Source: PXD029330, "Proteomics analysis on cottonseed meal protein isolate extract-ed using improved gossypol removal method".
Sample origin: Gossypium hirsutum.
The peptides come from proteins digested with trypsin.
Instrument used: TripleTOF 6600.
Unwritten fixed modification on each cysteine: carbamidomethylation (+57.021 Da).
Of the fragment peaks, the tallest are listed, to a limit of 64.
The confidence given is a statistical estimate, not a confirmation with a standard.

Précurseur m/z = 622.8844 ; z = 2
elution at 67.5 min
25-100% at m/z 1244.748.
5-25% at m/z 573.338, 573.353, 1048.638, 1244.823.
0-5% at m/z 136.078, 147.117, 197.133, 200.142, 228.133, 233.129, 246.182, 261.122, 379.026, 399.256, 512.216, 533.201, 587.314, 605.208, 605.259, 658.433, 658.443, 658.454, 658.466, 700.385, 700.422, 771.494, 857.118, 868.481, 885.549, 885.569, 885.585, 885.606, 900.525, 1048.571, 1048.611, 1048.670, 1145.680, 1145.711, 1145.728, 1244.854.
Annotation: [(573.353, "y10++"), (1048.638, "y9"), (1145.680, "y10"), (587.314, "b5"), (246.182, "y2"), (136.078, "imm Y"), (885.569, "y8"), (658.454, "y6"), (868.481, "b8-H2O")]
Top hit: VPYNILVSLVK
Conf.: high
Runners-up: -
Theoretical neutral mass: 1243.7540 Da | Error: +0.2 ppm | Intensity explained: 17% | Bond coverage: 5 of 10 | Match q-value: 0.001 | Species: Gossypium hirsutum | Precursor neutral mass: 1243.754 Da | Residues the ladder does not order: N4-I5, L6-L9, V10-K11